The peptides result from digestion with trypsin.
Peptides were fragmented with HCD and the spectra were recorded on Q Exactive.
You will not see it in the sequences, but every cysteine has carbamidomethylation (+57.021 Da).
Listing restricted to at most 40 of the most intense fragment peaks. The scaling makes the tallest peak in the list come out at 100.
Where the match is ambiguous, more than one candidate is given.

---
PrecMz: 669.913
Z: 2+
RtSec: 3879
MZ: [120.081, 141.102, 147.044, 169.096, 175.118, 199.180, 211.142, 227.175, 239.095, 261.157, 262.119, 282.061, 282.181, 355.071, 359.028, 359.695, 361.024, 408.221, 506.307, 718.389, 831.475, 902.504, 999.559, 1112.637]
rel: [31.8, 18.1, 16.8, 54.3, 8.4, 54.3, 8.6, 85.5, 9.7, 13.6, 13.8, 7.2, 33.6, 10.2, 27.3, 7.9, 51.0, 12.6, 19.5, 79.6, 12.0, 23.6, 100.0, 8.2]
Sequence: LLLPALPDFLAR, probability 70% / LLLPALPDFIAR, probability 30%
I/L variants: identical fragment masses.
Measured neutral mass: 1337.811 Da
Interpreted peaks, taking the likeliest candidate: y9 999.559, b2 227.175, y6 718.389, int. PA 169.096, a2 199.180, int. LPA 282.181, Imm-F 120.081, y8 902.504, y4 506.307, int. PA-CO 141.102, int. FL 261.157, y7 831.475, int. LP 211.142, y1 175.118, y10 1112.637, y6^2+ 359.695